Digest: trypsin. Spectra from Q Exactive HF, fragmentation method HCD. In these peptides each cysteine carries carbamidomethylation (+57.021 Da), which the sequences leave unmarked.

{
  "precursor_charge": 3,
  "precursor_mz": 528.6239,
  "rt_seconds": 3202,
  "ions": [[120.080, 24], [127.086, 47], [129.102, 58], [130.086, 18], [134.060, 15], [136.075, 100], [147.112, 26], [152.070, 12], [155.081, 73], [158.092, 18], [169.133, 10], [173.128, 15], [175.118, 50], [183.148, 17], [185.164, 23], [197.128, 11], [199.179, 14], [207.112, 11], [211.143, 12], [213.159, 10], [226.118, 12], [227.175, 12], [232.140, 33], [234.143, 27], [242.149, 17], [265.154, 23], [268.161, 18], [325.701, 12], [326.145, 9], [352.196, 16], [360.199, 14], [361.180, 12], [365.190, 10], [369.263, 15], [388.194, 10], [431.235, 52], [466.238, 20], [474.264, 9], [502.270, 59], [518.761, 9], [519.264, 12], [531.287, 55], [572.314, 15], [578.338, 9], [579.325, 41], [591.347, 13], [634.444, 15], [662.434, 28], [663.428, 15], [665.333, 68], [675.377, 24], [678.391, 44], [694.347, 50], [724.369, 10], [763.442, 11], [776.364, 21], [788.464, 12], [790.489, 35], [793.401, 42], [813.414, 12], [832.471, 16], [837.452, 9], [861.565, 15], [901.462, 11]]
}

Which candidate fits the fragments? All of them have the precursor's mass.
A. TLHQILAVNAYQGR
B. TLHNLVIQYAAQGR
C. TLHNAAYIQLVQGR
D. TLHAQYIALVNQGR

Choose B, TLHNLVIQYAAQGR.

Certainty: 99%
Ion assignments:
* 175.118 = y1
* 232.140 = y2
* 360.199 = y3
* 431.235 = y4
* 502.270 = y5
* 665.333 = y6
* 793.401 = y7
* 352.196 = b3
* 466.238 = b4
* 579.325 = b5
* 678.391 = b6
* 158.092 = y1-NH3
* 776.364 = y7-NH3
* 197.128 = b2-H2O
* 365.190 = int(LHN)
* 136.075 = immonium Y